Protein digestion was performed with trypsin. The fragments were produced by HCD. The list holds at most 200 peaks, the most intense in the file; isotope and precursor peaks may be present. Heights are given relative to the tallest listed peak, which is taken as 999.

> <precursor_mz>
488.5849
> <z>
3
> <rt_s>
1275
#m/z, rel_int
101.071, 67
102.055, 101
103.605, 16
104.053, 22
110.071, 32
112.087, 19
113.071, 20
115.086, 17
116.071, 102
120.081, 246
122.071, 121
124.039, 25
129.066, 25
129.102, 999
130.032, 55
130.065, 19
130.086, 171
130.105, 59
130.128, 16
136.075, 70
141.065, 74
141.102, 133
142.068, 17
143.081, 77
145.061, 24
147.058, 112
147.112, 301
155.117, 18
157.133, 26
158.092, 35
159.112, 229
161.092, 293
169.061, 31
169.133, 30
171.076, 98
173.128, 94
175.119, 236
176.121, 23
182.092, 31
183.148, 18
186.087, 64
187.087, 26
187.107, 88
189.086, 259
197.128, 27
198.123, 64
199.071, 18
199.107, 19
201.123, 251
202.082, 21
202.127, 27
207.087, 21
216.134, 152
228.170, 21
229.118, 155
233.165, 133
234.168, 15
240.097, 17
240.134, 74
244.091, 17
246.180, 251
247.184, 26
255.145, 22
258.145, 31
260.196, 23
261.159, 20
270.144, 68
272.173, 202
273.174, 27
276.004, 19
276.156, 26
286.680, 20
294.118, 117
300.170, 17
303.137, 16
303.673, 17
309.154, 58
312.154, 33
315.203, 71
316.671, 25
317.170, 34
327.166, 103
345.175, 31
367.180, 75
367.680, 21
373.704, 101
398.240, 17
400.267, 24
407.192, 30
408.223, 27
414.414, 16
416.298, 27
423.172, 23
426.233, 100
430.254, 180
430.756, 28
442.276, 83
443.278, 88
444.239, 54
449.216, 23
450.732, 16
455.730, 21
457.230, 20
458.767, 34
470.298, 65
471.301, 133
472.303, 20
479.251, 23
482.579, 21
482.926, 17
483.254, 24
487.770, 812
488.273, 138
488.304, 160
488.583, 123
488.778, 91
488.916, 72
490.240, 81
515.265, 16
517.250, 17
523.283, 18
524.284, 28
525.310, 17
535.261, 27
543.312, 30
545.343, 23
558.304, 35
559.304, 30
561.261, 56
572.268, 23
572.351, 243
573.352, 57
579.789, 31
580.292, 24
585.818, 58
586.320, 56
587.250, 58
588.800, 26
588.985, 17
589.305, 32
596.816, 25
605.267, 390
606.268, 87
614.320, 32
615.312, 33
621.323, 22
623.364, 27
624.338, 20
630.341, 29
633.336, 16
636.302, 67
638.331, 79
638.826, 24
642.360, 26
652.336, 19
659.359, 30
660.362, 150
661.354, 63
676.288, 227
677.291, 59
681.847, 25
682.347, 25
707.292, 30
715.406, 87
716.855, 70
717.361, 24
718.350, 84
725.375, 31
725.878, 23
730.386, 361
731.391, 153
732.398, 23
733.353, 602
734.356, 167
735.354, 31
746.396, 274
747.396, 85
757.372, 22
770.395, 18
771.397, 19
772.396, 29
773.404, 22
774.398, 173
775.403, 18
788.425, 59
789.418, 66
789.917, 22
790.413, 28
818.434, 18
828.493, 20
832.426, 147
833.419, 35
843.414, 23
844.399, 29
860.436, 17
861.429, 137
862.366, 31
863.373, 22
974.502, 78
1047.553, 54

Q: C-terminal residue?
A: K, lysine.

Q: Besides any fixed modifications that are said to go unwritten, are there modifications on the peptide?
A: None.

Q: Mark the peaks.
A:
y1 +K	147.112
y2 +E	276.156
y3 +M	407.192
y4 +Q	535.261
y5 +T	636.302
y6 +P	733.353
y6^2+	367.180
y7 +V	832.426
y9 +SK	1047.553
y9^2+	524.284
y10^2+ +E	588.800
y11^2+ +V	638.331
y12^2+ +S	681.847
b2 +TS	189.086
b6^2+	316.671
y1-H2O	129.102
y1-NH3	130.086
y2-H2O	258.145
y4-H2O	517.250
y9-H2O^2+	515.265
y10-H2O^2+	579.789
b2-H2O	171.076
b3-H2O	270.144
b6-H2O	614.320
a2	161.092
precursor-H2O^3+	482.579
precursor^3+	488.583
internal PTQ-H2O	309.154
internal SKV	315.203
internal PTQ	327.166
internal ESK	345.175
internal VPTQ	426.233
internal PTQME	587.250
immonium Q	101.071
immonium E	102.055
immonium M	104.053
y6^2+ M+1	367.680
precursor^3+ M+1	488.916
y10-H2O^2+ M+1	580.292
y10^2+ M+1	589.305
y12^2+ M+1	682.347
y6 M+1	734.356
y6 M+2	735.354

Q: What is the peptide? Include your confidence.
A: TSVESKVPTQMEK, 99%

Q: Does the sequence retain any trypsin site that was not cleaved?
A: Yes, 1; the enzyme did not cut after K6.

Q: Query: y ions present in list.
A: y1, y2, y3, y4, y5, y6, y7, y9, y10, y11 and y12.

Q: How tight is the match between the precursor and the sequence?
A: The expected m/z is 488.5852, making the error -0.6 ppm.